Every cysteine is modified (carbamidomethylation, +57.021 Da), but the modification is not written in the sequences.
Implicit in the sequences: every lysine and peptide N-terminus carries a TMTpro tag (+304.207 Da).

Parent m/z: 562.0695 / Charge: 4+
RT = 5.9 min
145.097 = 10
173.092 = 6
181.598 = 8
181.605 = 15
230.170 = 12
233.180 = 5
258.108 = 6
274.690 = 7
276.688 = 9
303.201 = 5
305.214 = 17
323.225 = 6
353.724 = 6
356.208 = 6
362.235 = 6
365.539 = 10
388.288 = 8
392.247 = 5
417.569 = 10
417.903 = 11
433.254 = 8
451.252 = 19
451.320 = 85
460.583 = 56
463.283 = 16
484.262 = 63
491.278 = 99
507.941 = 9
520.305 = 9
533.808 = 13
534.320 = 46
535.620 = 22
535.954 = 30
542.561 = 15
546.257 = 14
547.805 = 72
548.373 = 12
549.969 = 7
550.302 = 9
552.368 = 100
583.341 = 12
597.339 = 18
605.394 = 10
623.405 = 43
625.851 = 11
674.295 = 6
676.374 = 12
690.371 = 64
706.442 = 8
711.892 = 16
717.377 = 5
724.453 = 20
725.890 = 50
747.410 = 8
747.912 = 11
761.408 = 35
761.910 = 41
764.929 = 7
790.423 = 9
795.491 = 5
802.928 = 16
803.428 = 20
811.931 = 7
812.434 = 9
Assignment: SQPSRPHVGEAATATK
Confidence: high, 99%
Mods: only the fixed ones
Theoretical neutral mass: 2244.2472 Da
Precursor error: +0.8 ppm
Intensity explained: 65%
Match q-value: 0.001
Organism: Mus musculus
Observed mass: 2244.249 Da
Specificity: one end was not made by the enzyme
Order taken from the database: P3-H7
Interpreted peaks: {"y2": 552.368, "y1": 451.320, "b7++": 547.805, "b10++": 690.371, "b11+++": 484.262, "b10+++": 460.583, "b11++": 725.890, "y3": 623.405, "b12++ M+1": 761.910, "b12++": 761.408, "y4": 724.453, "b13-H2O++ M+1": 803.428, "b8++": 597.339, "whole tag": 305.214, "b13-H2O++": 802.928, "b9+++ M+1": 417.903, "b9++": 625.851, "b9+++": 417.569, "b7+++": 365.539, "internal AT-CO": 145.097, "y3-H2O": 605.394, "y2++": 276.688, "b13++ M+1": 812.434, "b2": 520.305, "b12+++": 507.941, "y4-H2O": 706.442, "b13++": 811.931, "internal AT": 173.092, "internal GEA": 258.108, "y4-H2O++": 353.724, "y5": 795.491, "b11-NH3++": 717.377, "y3-H2O++": 303.201, "b1": 392.247}

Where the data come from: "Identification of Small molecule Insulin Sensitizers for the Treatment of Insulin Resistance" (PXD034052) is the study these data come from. The sample is from Mus musculus. Conditions of this sample: multiplex: pooled TMTpro-16plex channels of mixed experimental conditions. The protein sample was treated with trypsin for digestion. For these measurements the instrument was Orbitrap Eclipse and fragmentation was done by HCD.